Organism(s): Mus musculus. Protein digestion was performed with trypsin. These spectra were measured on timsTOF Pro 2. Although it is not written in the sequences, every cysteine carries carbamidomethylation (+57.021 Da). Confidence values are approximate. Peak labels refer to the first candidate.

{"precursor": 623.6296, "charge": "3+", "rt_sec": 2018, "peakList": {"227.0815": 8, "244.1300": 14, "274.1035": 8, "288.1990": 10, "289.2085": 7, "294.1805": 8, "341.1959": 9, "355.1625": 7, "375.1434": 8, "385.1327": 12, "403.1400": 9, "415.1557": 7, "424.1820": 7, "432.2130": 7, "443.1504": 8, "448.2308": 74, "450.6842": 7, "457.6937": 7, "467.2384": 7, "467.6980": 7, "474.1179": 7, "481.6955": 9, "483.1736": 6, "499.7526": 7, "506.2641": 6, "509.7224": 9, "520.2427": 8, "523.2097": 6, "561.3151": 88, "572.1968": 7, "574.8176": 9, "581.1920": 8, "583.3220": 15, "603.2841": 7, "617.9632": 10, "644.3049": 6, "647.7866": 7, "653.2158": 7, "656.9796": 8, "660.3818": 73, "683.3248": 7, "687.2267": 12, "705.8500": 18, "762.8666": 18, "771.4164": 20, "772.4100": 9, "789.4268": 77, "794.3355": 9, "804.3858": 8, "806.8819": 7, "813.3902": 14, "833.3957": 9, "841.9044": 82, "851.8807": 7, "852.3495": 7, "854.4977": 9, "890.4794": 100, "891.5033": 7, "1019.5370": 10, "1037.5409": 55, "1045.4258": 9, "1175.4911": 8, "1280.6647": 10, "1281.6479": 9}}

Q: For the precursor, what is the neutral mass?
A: 1867.867 Da [(m/z − 1.00728) × 3].

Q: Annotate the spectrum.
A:
890.4794  y_7
561.3151  y_4
841.9044  y_14²⁺
789.4268  y_6
448.2308  y_3
660.3818  y_5
1037.5409  y_8
771.4164  y_6-H2O
762.8666  y_12²⁺
583.3220  y_9²⁺
813.3902  y_13²⁺
244.1300  int(DK)
1280.6647  y_10
288.1990  y_2
1019.5370  y_8-H2O
617.9632  precursor-NH3³⁺
481.6955  b_8-NH3²⁺
833.3957  y_14-NH3²⁺
772.4100  y_6-NH3
804.3858  y_13-H2O²⁺
274.1035  int(GTD)

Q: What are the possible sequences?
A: WGTDEDKFTEVLCLR [99%]

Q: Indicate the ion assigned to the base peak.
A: m/z 890.4794 corresponds to y_7, i.e. the last 7 residues (TEVLCLR), charge 1+.

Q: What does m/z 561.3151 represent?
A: m/z 561.3151 corresponds to y_4, i.e. the last 4 residues (LCLR), charge 1+.

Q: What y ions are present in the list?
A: y2, y3, y4, y5, y6, y7, y8, y9, y10, y12, y13 and y14.